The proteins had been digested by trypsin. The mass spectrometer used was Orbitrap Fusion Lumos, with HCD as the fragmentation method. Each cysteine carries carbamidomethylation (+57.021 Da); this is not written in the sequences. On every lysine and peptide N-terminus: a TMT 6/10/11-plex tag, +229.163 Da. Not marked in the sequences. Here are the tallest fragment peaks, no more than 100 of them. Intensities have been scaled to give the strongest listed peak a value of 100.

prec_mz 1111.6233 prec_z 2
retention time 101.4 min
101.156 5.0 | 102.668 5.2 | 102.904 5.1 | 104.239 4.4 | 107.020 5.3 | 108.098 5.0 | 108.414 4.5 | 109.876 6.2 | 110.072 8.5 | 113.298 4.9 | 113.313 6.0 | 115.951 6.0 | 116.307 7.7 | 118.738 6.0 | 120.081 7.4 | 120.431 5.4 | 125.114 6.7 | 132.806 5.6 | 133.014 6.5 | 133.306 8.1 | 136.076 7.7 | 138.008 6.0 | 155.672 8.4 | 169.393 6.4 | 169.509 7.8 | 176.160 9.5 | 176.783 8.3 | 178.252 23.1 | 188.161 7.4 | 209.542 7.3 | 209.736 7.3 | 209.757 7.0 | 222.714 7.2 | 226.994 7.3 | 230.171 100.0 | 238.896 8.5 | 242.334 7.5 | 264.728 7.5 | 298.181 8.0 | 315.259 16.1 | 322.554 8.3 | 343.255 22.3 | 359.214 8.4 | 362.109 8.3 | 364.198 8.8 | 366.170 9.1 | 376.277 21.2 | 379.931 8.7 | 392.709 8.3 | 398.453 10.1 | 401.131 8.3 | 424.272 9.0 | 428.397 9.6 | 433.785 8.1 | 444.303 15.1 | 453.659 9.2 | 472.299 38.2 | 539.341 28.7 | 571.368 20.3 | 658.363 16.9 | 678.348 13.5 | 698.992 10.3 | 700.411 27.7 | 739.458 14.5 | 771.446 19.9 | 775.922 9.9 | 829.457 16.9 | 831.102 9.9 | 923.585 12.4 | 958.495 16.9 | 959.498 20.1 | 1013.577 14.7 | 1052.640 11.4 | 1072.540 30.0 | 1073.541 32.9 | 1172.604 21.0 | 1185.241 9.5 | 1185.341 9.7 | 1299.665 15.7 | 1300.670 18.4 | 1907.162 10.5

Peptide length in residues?
It contains 15 residues.

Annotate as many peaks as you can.
imm Y at 136.076, cleaved tag at 230.171, a1 at 315.259, b1 at 343.255, y1 at 376.277, a2 at 444.303, b2 at 472.299, y2 at 539.341, b3 at 571.368, b4 at 700.411, y4 at 739.458, b5 at 829.457, y6 at 923.585, b6 at 958.495, b6 iso1 at 959.498, b7 at 1072.540, b7 iso1 at 1073.541, b9 at 1299.665, b9 iso1 at 1300.670

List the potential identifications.
* LEVEEENVQAISLYK | 0.99

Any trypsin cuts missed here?
Count: 0.

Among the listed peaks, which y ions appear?
y1, y2, y4 and y6.

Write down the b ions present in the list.
b1, b2, b3, b4, b5, b6, b7 and b9.